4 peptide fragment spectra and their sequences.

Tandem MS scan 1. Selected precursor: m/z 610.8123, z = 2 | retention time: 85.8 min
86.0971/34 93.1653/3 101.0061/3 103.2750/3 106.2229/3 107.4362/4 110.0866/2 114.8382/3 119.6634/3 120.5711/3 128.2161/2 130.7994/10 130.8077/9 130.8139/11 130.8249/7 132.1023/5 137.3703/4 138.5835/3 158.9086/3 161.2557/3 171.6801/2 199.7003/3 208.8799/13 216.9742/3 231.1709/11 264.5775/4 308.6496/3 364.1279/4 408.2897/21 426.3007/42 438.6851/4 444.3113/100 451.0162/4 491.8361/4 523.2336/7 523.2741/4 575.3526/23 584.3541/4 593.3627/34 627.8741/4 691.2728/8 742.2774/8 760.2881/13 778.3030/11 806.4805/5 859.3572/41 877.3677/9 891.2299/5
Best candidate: (pyro)-QHDPETSVLVL
Conf.: very strong
Elemental formula: C54H85N13O19 | Precursor mass error: +1.3 ppm | Protein match: Neutral alpha-glucosidase AB (GANAB, Q14697) | Order taken from the database: Q1-D3, P4-T6
Assigned peaks:
86.0971  immonium L/I
132.1023  y1
231.1709  y2
364.1279  b3
691.2728  b6
760.2881  b7-H2O
778.3030  b7
859.3572  b8-H2O
877.3677  b8

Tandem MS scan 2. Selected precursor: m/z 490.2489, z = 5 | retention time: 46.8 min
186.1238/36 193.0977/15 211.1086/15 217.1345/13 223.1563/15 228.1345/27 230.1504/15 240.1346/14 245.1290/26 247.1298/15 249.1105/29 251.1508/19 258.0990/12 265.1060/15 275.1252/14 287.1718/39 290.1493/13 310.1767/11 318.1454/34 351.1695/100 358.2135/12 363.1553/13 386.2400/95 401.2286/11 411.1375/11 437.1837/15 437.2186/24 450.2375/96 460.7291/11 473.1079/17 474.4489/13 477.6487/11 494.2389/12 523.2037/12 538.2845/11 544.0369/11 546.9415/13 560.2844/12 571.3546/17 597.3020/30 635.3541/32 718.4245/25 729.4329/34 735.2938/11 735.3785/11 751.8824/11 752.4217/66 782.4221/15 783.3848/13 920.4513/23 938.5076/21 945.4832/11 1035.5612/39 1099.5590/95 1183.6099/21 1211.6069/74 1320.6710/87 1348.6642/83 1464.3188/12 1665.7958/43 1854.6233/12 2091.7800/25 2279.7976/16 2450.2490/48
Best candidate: HHRINFDKYHPGYFGKVGM(ox)K
Conf.: very strong
Elemental formula: C113H163N33O27S | Precursor mass error: -1.5 ppm | Protein match: Large ribosomal subunit protein uL15 (RPL27A, P46776) | Order taken from the database: R3-D7, K8-Y9, P11-G12, G15-K16, G18-K20
Assigned peaks:
230.1504  y2-CH4SO
247.1298  a2
275.1252  b2
287.1718  y3-CH4SO
318.1454  int(PGY)
351.1695  y3
386.2400  y4-CH4SO
450.2375  y4
460.7291  b7²⁺
571.3546  y6-CH4SO
635.3541  y6
718.4245  y7-CH4SO
782.4221  y7
920.4513  b7
938.5076  y9-CH4SO
945.4832  y8
1035.5612  y10-CH4SO
1099.5590  y10
1183.6099  a9
1211.6069  b9
1320.6710  a10
1348.6642  b10
1665.7958  b13

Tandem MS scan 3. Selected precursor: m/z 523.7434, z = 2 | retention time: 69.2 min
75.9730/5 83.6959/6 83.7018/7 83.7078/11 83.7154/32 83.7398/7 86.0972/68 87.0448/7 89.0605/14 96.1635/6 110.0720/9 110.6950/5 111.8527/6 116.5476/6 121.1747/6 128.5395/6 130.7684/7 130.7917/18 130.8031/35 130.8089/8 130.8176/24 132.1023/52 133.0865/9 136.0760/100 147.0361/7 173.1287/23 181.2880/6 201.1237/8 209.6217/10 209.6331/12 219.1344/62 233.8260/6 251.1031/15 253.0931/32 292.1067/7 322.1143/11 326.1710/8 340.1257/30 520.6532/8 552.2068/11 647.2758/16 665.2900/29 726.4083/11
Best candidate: DHSPDLYSL
Conf.: very strong
Elemental formula: C46H67N11O17 | Precursor mass error: +0.6 ppm | Protein match: Renin receptor (ATP6AP2, O75787) | Order taken from the database: D1-H2, P4-D5
Assigned peaks:
86.0972  immonium L/I
110.0720  immonium H
132.1023  y1
136.0760  immonium Y
201.1237  y2-H2O
219.1344  y2
251.1031  int(YS)
253.0931  b2
322.1143  b3-H2O
326.1710  int(PDL)
340.1257  b3
552.2068  b5
647.2758  b6-H2O
665.2900  b6

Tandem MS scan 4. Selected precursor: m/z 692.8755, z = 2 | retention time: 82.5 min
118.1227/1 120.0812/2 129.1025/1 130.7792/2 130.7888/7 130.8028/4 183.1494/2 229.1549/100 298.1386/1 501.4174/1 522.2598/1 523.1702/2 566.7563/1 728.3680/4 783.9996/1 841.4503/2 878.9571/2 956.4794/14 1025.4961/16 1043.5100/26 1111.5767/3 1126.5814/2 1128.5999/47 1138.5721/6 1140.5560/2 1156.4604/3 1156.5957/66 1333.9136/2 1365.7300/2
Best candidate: NLRETNLDSLPL
Conf.: strong
Elemental formula: C59H101N17O21 | Precursor mass error: +0.5 ppm | Protein match: Vimentin (VIM, P08670) | Order taken from the database: N1-N6, P11-L12
Assigned peaks:
229.1549  y2
522.2598  b9²⁺
728.3680  b6
841.4503  b7
956.4794  b8
1025.4961  b9-H2O
1043.5100  b9
1128.5999  a10
1156.5957  b10

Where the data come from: Sampled organism(s): Homo sapiens. The workflow contained no protease digestion step. The instrument in this experiment was Q Exactive HF.